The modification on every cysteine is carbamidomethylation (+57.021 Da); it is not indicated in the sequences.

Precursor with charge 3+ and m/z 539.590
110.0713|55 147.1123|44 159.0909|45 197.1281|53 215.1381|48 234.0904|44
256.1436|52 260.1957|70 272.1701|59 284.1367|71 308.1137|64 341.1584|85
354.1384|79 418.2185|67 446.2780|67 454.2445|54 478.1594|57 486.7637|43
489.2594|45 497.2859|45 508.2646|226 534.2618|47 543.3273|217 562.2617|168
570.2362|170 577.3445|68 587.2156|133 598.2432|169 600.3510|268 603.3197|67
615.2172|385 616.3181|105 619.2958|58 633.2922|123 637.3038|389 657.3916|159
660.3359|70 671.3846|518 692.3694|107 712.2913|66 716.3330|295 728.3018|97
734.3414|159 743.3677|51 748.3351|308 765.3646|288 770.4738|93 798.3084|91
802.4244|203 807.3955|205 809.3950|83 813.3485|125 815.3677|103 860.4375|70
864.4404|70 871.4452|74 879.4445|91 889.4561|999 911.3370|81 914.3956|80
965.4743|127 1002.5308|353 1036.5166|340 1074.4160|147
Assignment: CTTDHISMAGPWLK (near certain)
Chemical formula: C70H109N19O21S2
Calculated mass: 1615.7487 Da
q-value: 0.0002
Assignments: 889.4561 [y8] | 671.3846 [y6] | 615.2172 [b5] | 600.3510 [y5] | 543.3273 [y4] | 802.4244 [y7] | 728.3018 [b6] | 341.1584 [int. GPW] | 354.1384 [int. TDH] | 871.4452 [y8-H2O] | 284.1367 [int. PW] | 260.1957 [y2] | 446.2780 [y3] | 308.1137 [b5(2+)] | 272.1701 [y4(2+)] | 478.1594 [b4] | 110.0713 [Imm-H] | 454.2445 [int. GPWL] | 256.1436 [int. PW-CO] | 159.0909 [Imm-W] | 147.1123 [y1] | 234.0904 [a2]

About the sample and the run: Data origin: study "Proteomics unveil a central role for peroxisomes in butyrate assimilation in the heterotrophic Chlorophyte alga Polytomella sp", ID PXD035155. The analysed material came from Polytomella sp. SAG 198.80. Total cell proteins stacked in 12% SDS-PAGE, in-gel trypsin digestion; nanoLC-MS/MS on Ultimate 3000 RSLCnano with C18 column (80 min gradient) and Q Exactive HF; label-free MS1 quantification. Experimental condition: strain: SAG 198.80; material: cells; medium: HBP medium with butyrate (1 gC/L); time: exponential growth phase. Peptides were produced with trypsin as the protease. Measurements were performed with Q Exactive HF as the instrument.